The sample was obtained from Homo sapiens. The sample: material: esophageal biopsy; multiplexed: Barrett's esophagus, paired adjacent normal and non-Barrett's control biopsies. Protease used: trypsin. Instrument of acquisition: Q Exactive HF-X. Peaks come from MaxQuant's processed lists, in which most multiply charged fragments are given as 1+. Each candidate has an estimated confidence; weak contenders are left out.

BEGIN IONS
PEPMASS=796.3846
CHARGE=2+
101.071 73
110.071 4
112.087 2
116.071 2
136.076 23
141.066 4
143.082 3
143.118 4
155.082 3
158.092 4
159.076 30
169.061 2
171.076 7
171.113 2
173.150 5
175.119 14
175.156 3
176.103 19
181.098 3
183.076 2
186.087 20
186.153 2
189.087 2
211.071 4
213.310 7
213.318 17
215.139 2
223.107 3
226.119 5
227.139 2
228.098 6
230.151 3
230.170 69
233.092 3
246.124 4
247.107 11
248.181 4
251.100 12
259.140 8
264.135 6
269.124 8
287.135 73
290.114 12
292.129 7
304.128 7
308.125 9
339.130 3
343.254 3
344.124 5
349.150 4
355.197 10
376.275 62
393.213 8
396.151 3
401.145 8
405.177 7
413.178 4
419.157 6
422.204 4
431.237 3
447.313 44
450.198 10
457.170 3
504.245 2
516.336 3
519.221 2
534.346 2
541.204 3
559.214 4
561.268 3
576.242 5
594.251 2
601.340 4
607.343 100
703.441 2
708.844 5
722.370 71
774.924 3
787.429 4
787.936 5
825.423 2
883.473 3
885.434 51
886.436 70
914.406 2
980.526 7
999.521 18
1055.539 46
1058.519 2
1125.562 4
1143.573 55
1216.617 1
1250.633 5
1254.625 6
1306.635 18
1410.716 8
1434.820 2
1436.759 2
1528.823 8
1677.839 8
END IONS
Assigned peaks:
mz,ion
376.275,y(1) +K(+229.16)
447.313,y(2) +A
607.343,y(3) +C(+57.02)
722.370,y(4) +D
885.434,y(5) +Y
1055.539,y(7) +GI
159.076,b(2) +TG
287.135,b(3) +Q
450.198,b(4) +Y
594.251,b(6) +SG
141.066,b(2)-H2O
269.124,b(3)-H2O
519.221,b(5)-H2O
576.242,b(6)-H2O
259.140,a(3)
422.204,a(4)
143.118,internal-GI-CO
158.092,internal-GQ-CO
171.113,internal-GI
186.087,internal-GQ
264.135,internal-QY-CO
290.114,internal-YSG-H2O
292.129,internal-QY
308.125,internal-YSG
349.150,internal-GQY
101.071,immonium Q
136.076,immonium Y
230.170,cleaved tag
Best candidate: TGQYSGIYDC(+57.02)AK(+229.16)
Confidence: high
Chemical formula: C66[13C]4H107N16[15N]O23S
Precursor mass error: -0.3 ppm
Matched intensity: 61%
Bonds covered: 10 of 11
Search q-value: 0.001
Source protein: Mitochondrial adenyl nucleotide antiporter SLC25A24 (SLC25A24, Q6NUK1)
Species: Homo sapiens
Precursor neutral mass: 1590.755 Da